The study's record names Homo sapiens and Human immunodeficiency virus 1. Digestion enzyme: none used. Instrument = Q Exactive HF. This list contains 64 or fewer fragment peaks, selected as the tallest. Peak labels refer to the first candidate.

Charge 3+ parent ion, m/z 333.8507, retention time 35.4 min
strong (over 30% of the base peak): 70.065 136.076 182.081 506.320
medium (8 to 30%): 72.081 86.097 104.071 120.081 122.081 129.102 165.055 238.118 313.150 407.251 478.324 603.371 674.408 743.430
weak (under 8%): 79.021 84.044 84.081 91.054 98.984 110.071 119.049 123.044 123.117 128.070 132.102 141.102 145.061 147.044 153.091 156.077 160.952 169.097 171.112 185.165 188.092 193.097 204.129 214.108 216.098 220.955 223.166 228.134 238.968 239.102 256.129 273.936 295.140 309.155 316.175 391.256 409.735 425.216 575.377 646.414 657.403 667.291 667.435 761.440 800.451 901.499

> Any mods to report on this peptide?
No, none.

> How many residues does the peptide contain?
A total of 9 residues.

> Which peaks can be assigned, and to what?
70.065: imm P, 72.081: imm V, 86.097: imm L/I, 110.071: imm H, 136.076: imm Y, 141.102: internal PA-CO, 145.061: internal SG, 169.097: internal PA, 182.081: y(1), 204.129: b(3)^2, 216.098: internal ASG, 238.118: internal PAS-H2O, 239.102: y(2), 256.129: internal PAS, 313.150: internal PASG, 407.251: b(3), 409.735: b(8)^2, 478.324: a(4), 506.320: b(4), 575.377: a(5), 603.371: b(5), 646.414: a(6), 674.408: b(6), 743.430: b(7)-H2O, 761.440: b(7), 800.451: b(8)-H2O

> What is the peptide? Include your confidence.
RIHVPASGY
Assignment confidence: 99%
Competing matches: none close

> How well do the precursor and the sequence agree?
Error +0.5 ppm vs. calculated m/z 333.8505.

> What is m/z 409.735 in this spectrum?
mz=409.735; ion=b(8)^2; description=the first 8 residues (RIHVPASG), charge 2+

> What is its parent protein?
Zinc finger protein 592 (ZNF592, Q92610, Homo sapiens), residues 579 to 587.

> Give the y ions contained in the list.
y1 and y2.